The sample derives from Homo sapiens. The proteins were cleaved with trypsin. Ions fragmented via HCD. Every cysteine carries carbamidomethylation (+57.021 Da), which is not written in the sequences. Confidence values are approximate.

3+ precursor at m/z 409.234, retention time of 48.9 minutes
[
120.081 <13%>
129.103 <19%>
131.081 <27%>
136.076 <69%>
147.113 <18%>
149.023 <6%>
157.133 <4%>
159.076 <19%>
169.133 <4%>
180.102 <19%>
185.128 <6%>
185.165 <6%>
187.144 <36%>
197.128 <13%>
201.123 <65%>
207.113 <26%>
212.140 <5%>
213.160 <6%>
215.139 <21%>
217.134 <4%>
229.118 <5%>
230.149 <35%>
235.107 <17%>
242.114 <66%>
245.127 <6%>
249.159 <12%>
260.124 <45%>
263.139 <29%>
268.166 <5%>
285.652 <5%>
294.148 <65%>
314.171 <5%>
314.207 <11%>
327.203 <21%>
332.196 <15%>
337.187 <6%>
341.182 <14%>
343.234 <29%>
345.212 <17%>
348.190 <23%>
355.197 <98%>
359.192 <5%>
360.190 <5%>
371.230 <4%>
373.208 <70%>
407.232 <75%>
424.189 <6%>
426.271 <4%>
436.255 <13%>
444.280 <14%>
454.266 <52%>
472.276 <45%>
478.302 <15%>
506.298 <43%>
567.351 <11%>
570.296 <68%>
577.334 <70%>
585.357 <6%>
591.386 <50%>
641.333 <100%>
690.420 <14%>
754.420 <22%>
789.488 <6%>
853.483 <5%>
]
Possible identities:
1. SATIVIAYLM(+15.99)K (confidence 99%)
Formula: C56H96N12O16S | Calculated mass: 1224.6788 Da | Intensity explained: 80% | Bonds covered: 9 of 10 | From protein: Dual specificity protein phosphatase 10 (DUSP10, Q9Y6W6) | Residues the ladder does not order: S1-A2
Identified fragments:
* 641.333 = y5
* 355.197 = b4-18
* 407.232 = y3
* 373.208 = b4
* 577.334 = y5-64
* 136.076 = imm(Y)
* 570.296 = y4
* 242.114 = b3-18
* 294.148 = y2
* 454.266 = b5-18
* 260.124 = b3
* 472.276 = b5
* 506.298 = y4-64
* 187.144 = internal TI-28
* 230.149 = y2-64
* 343.234 = y3-64
* 131.081 = a2
* 207.113 = internal AY-28
* 348.190 = internal IAY
* 754.420 = y6
* 215.139 = internal TI
* 129.103 = y1-18
* 159.076 = b2
* 147.113 = y1
* 235.107 = internal AY
* 345.212 = a4
* 444.280 = a5
* 690.420 = y6-64
* 197.128 = internal TI-18
* 567.351 = b6-18
* 314.207 = internal TIV
* 185.128 = internal IA
* 185.165 = internal IV-28
* 424.189 = internal YLM(+15.99)
* 789.488 = y7-64
* 213.160 = internal IV
* 585.357 = b6
* 285.652 = y4^2
* 853.483 = y7
* 157.133 = internal IA-28